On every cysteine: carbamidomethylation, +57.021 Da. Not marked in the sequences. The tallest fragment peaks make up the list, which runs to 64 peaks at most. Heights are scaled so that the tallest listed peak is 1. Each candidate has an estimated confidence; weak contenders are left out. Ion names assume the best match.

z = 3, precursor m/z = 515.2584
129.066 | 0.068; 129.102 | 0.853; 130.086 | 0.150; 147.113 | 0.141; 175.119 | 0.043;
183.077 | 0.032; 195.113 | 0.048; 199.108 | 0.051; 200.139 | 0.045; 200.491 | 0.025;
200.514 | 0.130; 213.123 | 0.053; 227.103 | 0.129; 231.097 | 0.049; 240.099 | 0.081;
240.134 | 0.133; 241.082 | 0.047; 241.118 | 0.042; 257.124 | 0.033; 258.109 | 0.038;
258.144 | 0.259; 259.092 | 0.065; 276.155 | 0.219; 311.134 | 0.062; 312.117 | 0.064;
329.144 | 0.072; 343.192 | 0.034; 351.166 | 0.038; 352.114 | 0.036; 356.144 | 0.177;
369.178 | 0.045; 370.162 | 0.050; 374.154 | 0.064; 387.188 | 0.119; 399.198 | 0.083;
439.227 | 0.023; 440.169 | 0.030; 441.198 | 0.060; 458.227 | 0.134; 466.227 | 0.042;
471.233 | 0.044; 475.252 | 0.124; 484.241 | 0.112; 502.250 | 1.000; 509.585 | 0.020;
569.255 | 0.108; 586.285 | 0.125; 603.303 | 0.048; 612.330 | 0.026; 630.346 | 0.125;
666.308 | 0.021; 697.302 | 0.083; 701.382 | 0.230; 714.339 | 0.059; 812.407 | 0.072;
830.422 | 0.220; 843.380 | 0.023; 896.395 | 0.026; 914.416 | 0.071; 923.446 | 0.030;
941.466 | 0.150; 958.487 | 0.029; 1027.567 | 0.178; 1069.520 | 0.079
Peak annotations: y1-H2O (129.102) | y1-NH3 (130.086) | y1 (147.113) | internal PE-CO (199.108) | internal AK (200.139) | internal PE (227.103) | internal EE-CO (231.097) | internal QE-H2O (240.099) | b2-H2O (240.134) | internal EE-H2O (241.082) | b2-NH3 (241.118) | internal QQ (257.124) | internal QE (258.109) | b2 (258.144) | internal EE (259.092) | y2 (276.155) | internal EAQ-H2O (311.134) | internal EAQ (329.144) | internal PEE (356.144) | b3-H2O (369.178) | b3-NH3 (370.162) | b3 (387.188) | b4-NH3 (441.198) | b4 (458.227) | y8-NH3(2+) (471.233) | y4-H2O (484.241) | y4 (502.250) | parent-NH3(3+) (509.585) | b5-NH3 (569.255) | b5 (586.285) | y5-H2O (612.330) | y5 (630.346) | y6 (701.382) | b6 (714.339) | y7-H2O (812.407) | y7 (830.422) | b7 (843.380) | b8 (914.416) | y8-NH3 (941.466) | y8 (958.487) | y9-NH3 (1069.520)
Ranking:
1. KEEAQQEAKPEEK - near certain, 99%
Theoretical neutral mass: 1542.7526 Da | Intensity explained: 81% | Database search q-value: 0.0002 | From protein: Neurofilament heavy polypeptide (LOC725960, A0A7M7FZR7) | Position in protein: 105-117 | Organism: Apis mellifera | Precursor neutral mass: 1542.753 Da

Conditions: The origin of the sample is Apis mellifera. Nurse bee antennae homogenized in liquid nitrogen, urea/thiourea/CHAPS lysis, trypsin digestion, high pH reversed-phase fractionation into 7 fractions; nano-LC-MS/MS on Q Exactive HF with EASY-nLC 1200; label-free quantification in PEAKS. Digestion: trypsin.